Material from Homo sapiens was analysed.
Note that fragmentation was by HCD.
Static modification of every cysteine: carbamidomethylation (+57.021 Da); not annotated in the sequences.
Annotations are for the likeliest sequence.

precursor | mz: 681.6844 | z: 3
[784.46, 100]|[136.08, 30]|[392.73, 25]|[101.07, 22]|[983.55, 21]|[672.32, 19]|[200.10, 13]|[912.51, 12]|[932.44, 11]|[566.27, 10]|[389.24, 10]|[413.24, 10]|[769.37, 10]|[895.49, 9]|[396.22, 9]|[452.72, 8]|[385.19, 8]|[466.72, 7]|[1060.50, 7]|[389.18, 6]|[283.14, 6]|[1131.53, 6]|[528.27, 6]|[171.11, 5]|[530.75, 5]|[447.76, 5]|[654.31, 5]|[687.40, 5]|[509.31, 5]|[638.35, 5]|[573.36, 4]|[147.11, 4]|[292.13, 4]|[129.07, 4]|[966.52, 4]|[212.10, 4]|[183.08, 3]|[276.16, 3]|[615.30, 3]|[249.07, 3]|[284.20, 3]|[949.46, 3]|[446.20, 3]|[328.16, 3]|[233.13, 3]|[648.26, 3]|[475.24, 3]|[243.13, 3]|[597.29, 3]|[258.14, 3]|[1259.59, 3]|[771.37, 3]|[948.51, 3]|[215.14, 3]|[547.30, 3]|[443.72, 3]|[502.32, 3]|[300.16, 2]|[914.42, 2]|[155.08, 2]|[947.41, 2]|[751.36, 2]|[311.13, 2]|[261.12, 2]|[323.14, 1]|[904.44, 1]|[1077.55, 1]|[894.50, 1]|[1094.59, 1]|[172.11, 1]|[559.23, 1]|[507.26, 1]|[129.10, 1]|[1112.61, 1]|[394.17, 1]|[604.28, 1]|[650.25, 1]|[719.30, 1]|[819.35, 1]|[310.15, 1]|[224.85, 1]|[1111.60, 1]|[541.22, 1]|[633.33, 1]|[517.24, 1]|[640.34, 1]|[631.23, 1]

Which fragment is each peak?
147.11 -> y1 +K; 276.16 -> y2 +E; 389.24 -> y3 +L; 502.32 -> y4 +I; 573.36 -> y5 +A; 687.40 -> y6 +N; 784.46 -> y7 +P; 392.73 -> y7²⁺; 912.51 -> y8 +Q; 983.55 -> y9 +A; 1111.60 -> y10 +Q; 171.11 -> b2 +IG; 284.20 -> b3 +I; 413.24 -> b4 +E; 528.27 -> b5 +D; 615.30 -> b6 +S; 672.32 -> b7 +G; 769.37 -> b8 +P; 932.44 -> b9 +Y; 1060.50 -> b10 +Q; 1131.53 -> b11 +A; 1259.59 -> b12 +Q; 129.10 -> y1-H2O; 258.14 -> y2-H2O; 894.50 -> y8-H2O; 895.49 -> y8-NH3; 447.76 -> y8-H2O²⁺; 966.52 -> y9-NH3; 1094.59 -> y10-NH3; 547.30 -> y10-H2O²⁺; 597.29 -> b6-H2O; 654.31 -> b7-H2O; 751.36 -> b8-H2O; 914.42 -> b9-H2O; 904.44 -> a9; 155.08 -> int(GP); 172.11 -> int(QA-CO); 200.10 -> int(QA); 212.10 -> int(PN); 215.14 -> int(IE-CO); 233.13 -> int(PY-CO); 243.13 -> int(IE); 261.12 -> int(PY); 283.14 -> int(PNA); 292.13 -> int(YQ); 300.16 -> int(GIE); 328.16 -> int(QAQ); 389.18 -> int(PYQ); 396.22 -> int(PNAI); 446.20 -> int(GPYQ); 509.31 -> int(PNAIL); 638.35 -> int(PNAILE); 101.07 -> immonium Q; 136.08 -> immonium Y; 1112.61 -> y10 13C

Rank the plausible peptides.
IGIEDSGPYQAQPNAILEK
Posterior probability: 99%
Alternative assignments: none close

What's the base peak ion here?
The ion at m/z 784.46 is y7, corresponding to the last 7 residues (PNAILEK), charge 1+.

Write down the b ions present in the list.
b2, b3, b4, b5, b6, b7, b8, b9, b10, b11 and b12.